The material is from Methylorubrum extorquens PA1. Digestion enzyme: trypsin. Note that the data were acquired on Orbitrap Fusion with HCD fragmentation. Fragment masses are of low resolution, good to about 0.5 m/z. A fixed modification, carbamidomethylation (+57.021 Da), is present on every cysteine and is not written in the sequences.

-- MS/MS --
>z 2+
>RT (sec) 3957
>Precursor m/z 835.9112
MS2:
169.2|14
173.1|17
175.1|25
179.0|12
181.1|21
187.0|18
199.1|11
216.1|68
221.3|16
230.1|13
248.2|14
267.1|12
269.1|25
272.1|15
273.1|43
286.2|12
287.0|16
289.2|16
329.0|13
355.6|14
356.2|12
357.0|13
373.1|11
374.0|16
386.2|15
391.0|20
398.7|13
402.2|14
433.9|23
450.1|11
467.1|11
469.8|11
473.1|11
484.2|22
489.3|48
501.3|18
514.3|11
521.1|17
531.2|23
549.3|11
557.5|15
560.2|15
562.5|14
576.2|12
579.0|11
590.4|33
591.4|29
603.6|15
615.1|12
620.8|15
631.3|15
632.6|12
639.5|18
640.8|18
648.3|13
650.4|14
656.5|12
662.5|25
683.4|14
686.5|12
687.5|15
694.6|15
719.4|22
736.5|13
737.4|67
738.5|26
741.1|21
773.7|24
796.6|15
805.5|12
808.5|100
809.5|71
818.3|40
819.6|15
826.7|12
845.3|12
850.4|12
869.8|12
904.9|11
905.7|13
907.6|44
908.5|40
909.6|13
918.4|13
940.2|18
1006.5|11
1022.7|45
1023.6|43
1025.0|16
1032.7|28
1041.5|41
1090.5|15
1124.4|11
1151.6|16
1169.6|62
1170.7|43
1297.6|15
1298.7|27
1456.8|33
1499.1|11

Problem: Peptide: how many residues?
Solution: The peptide has 15 residues.

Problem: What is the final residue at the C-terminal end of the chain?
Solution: Arginine, written R.

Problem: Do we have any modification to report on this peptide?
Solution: No modifications to list.

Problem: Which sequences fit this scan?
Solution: SQGTQFDVAFTSNLR
Probability correct: 0.98
Alternatives: none close

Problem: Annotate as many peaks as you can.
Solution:
y(1) 175.1
y(3) 402.2
y(4) 489.3
y(5) 590.4
y(6) 737.4
y(7) 808.5
y(8) 907.6
y(9) 1022.7
y(10) 1169.6
y(11) 1297.6
b(2) 216.1
b(3) 273.1
y(10)-H2O 1151.6
b(2)-NH3 199.1
b(4)-H2O 356.2
b(5)-H2O 484.2
b(6)-H2O 631.3
y(6)-H2O or y(13)-H2O++ 719.4
y(6) isotope 738.5
y(10) isotope 1170.7

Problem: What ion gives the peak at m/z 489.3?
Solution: The ion y(4) accounts for m/z 489.3: the last 4 residues (SNLR), charge 1+.

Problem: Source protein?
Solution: 2,3-bisphosphoglycerate-dependent phosphoglycerate mutase (gpmA, A9W5P5), residues 46 to 60.